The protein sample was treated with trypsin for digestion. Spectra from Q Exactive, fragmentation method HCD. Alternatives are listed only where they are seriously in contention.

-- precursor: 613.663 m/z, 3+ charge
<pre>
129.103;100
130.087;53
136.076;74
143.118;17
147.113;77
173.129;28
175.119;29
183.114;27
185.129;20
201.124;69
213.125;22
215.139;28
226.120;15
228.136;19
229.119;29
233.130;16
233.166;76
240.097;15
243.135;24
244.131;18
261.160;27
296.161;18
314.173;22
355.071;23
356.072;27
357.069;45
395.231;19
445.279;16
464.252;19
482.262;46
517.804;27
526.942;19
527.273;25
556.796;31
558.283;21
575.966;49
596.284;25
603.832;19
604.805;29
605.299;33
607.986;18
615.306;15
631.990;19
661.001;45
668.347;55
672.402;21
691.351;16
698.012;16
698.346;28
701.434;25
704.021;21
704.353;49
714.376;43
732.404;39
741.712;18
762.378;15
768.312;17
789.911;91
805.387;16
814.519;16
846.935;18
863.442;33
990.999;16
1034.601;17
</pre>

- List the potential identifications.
    LFDKEGN[Deamidated]GYISRPTLK (prob. 98%)

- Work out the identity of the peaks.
  y1 (147.11) | y6 (701.43) | y7 (814.52) | y9 (1034.60) | y9++ (517.80) | y11++ (603.83) | y12++ (668.35) | y13++ (732.40) | y14++ (789.91) | y14+++ (526.94) | y15++ (863.44) | y15+++ (575.97) | b2 (261.16) | b7 (805.39) | b12++ (691.35) | b15++ (846.94) | y1-H2O (129.10) | y1-NH3 (130.09) | b4-NH3++ (244.13) | b5-H2O (615.31) | a2 (233.17) | prec-NH3+++ (607.99) | imm Y (136.08) | y14+++ isotope (527.27)